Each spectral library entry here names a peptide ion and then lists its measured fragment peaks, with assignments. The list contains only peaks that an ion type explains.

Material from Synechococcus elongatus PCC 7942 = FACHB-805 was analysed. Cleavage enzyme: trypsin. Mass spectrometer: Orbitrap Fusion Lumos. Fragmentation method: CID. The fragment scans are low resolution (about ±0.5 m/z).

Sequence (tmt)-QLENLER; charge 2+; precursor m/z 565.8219
175.1 | 27% [y1]
330.3 | 18% [a1]
358.3 | 39% [b1]
400.2 | 10% [y3-NH3]
417.4 | 9% [y3]
471.4 | 37% [b2]
472.4 | 15% [b2 iso1]
514.3 | 14% [y4-NH3]
531.4 | 74% [y4]
532.4 | 19% [y4 iso1]
557.2 | 95% [p-H2O++]
572.4 | 10% [a3]
600.4 | 88% [b3]
601.4 | 23% [b3 iso1]
660.5 | 22% [y5]
661.5 | 10% [y5 iso1]
714.5 | 62% [b4]
715.5 | 22% [b4 iso1]
773.5 | 61% [y6]
774.6 | 20% [y6 iso1]
827.5 | 59% [b5]
828.5 | 26% [b5 iso1]
928.6 | 10% [a6]
956.6 | 100% [b6]
957.6 | 52% [b6 iso1]
Conf.: confident, 99%

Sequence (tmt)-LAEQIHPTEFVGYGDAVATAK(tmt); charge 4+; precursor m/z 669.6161
376.3 | 100% [y1]
377.3 | 15% [y1 iso1]
447.4 | 66% [y2]
448.4 | 19% [y2 iso1]
548.4 | 63% [y3]
549.5 | 15% [y3 iso1]
601.5 | 58% [y4-H2O]
619.5 | 52% [y4]
620.5 | 20% [y4 iso1]
698.5 | 12% [b10++]
700.6 | 20% [y5-H2O]
748.1 | 38% [b11++]
767.4 | 50% [b5-NH3 or b12-H2O++]
776.7 | 61% [b12++]
944.2 | 32% [b15++]
979.8 | 89% [b16++]
1029.3 | 33% [b17++]
Conf.: confident, 99%